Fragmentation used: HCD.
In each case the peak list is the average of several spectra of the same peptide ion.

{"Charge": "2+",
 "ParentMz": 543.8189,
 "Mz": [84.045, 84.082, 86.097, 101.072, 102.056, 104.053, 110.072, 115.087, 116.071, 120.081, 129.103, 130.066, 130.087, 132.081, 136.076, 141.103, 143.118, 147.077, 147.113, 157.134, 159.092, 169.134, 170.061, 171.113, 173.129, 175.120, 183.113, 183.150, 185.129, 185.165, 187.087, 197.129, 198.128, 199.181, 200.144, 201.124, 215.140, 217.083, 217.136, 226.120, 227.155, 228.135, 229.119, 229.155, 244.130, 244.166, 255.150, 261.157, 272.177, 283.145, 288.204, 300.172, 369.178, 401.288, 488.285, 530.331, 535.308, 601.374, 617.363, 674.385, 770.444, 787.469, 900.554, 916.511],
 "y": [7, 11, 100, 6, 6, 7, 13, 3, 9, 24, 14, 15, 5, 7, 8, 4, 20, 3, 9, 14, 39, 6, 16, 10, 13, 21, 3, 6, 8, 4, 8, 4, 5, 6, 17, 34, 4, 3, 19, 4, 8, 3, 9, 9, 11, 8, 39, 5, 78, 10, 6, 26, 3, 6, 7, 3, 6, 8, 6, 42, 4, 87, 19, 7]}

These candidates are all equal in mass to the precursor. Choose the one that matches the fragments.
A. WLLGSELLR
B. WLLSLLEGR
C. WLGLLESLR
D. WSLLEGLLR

Candidate A.

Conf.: very strong
Marked peaks: 175.120 -> y1 | 288.204 -> y2 | 401.288 -> y3 | 530.331 -> y4 | 617.363 -> y5 | 674.385 -> y6 | 787.469 -> y7 | 900.554 -> y8 | 300.172 -> b2 | 770.444 -> y7-NH3 | 272.177 -> a2 | 535.308 -> precursor-NH3 2+ | 143.118 -> internal LG-CO | 171.113 -> internal LG | 217.083 -> internal SE | 84.045 -> Imm-E-H2O | 86.097 -> Imm-L/I | 102.056 -> Imm-E | 159.092 -> Imm-W